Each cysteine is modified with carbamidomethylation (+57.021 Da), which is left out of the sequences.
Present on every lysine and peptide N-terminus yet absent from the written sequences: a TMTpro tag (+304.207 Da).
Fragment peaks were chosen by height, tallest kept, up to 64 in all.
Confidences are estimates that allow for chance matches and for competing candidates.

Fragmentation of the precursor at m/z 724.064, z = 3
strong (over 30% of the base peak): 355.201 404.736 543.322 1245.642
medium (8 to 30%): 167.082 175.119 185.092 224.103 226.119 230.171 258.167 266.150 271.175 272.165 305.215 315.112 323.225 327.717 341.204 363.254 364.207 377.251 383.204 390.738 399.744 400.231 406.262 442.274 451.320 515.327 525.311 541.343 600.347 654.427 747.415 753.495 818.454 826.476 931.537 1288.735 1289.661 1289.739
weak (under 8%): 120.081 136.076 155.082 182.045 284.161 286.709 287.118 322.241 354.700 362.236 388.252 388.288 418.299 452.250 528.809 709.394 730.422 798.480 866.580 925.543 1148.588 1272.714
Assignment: THPSVVPGCIAFSLPQR
How sure: very strong, 99%
Also possible: none
Theoretical neutral mass: 2169.1689 Da | Cleavages seen: 12 of 16 | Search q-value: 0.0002 | Protein's organism: Rattus norvegicus | Observed mass: 2169.170 Da | Stretches of unproven order: P3-S4, G8-C9, S13-L14, P15-Q16
Peak annotations: 120.081 is immonium F | 155.082 is internal PG | 167.082 is internal PS-H2O | 175.119 is y1 | 185.092 is internal PS | 226.119 is internal PQ | 266.150 is internal PSV-H2O | 272.165 is b2++ | 284.161 is internal PSV | 305.215 is intact tag | 315.112 is internal PGC | 355.201 is b4-H2O++ | 364.207 is b4++ | 383.204 is y3-NH3 | 400.231 is y3 | 404.736 is b5-H2O++ | 406.262 is b1 | 515.327 is a2 | 525.311 is b2-H2O | 543.322 is b2 | 600.347 is y5 | 709.394 is b4-H2O | 747.415 is y6 | 798.480 is a5 | 818.454 is y7 | 826.476 is b5 | 925.543 is b6 | 931.537 is y8 | 1148.588 is y10 | 1245.642 is y11

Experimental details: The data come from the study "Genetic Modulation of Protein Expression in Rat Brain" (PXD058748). Taxon: Rattus norvegicus. Conditions of this sample: material: whole brain. Protease: trypsin. These are HCD spectra acquired on Orbitrap Fusion.